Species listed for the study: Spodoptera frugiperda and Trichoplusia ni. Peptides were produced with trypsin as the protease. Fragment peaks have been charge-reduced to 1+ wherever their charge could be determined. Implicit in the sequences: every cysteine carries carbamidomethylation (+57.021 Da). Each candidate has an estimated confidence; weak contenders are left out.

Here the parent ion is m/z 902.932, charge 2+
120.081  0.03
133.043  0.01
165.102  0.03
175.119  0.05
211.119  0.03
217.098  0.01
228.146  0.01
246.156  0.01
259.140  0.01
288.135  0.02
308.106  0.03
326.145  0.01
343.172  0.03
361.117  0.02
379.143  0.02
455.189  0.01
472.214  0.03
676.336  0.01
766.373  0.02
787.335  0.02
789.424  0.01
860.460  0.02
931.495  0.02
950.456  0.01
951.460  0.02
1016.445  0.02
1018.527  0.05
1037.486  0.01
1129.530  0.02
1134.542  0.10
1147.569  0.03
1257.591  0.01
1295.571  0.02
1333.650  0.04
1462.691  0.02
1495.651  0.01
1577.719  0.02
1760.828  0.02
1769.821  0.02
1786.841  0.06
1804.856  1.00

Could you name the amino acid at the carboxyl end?
That is arginine (R).

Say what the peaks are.
175.119: y1, 211.119: b2-NH3, 228.146: b2, 259.140: y2-NH3, 326.145: b3-NH3, 343.172: b3, 455.189: b4-NH3, 472.214: b4, 676.336: y6, 787.335: b6, 789.424: y7, 860.460: y8, 931.495: y9, 1016.445: b9, 1018.527: y10, 1129.530: b10, 1147.569: y11, 1257.591: b11, 1333.650: y12, 1462.691: y13, 1577.719: y14, 1804.856: prec

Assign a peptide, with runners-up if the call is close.
ARDEWESAALQNASTR, secure